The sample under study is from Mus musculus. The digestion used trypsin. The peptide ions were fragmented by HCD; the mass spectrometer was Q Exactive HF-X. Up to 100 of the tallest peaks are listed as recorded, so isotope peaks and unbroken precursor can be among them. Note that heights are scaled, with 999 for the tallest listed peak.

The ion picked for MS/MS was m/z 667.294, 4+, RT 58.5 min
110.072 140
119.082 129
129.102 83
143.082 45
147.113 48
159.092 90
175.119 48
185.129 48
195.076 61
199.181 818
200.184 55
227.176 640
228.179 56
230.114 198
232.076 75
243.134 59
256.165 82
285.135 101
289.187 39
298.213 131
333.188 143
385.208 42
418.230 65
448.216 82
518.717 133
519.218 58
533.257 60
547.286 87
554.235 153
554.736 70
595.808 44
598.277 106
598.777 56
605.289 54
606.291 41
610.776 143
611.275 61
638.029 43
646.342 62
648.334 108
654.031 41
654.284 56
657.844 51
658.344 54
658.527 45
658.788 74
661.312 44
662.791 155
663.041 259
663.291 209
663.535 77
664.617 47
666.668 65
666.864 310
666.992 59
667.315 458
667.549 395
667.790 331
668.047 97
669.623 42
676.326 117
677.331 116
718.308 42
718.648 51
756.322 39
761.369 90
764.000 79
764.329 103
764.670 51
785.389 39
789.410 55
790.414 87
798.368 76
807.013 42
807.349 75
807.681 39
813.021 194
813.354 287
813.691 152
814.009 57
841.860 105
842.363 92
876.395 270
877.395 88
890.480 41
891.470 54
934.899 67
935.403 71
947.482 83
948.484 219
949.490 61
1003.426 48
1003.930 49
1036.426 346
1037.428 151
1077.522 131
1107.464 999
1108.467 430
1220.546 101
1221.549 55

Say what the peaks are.
175.119 is y1 +R; 333.188 is y3 +GT; 448.216 is y4 +D; 547.286 is y5 +V; 648.334 is y6 +T; 785.389 is y7 +H; 598.277 is y11 2+; 756.322 is y14 2+ +SND; 841.860 is y16 2+ +GN; 934.899 is y17 2+ +W; 1003.426 is y18 2+ +H; 718.308 is y19 3+ +F; 764.000 is y20 3+ +H; 813.021 is y21 3+ +F; 230.114 is b2 +TQ; 661.312 is b5 +FHF; 798.368 is b6 +H; 662.791 is precursor-H2O 4+; 663.041 is precursor-NH3 4+; 110.072 is Imm-H; 159.092 is Imm-W; 598.777 is y11 2+ M+1; 663.291 is precursor-NH3 4+ M+1; 718.648 is y19 3+ M+1; 764.329 is y20 3+ M+1; 764.670 is y20 3+ M+2; 813.354 is y21 3+ M+1; 813.691 is y21 3+ M+2; 842.363 is y16 2+ M+1; 935.403 is y17 2+ M+1; 1003.930 is y18 2+ M+1

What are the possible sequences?
TQFHFHWGNSNDHGSEHTVDGTR
Match confidence: high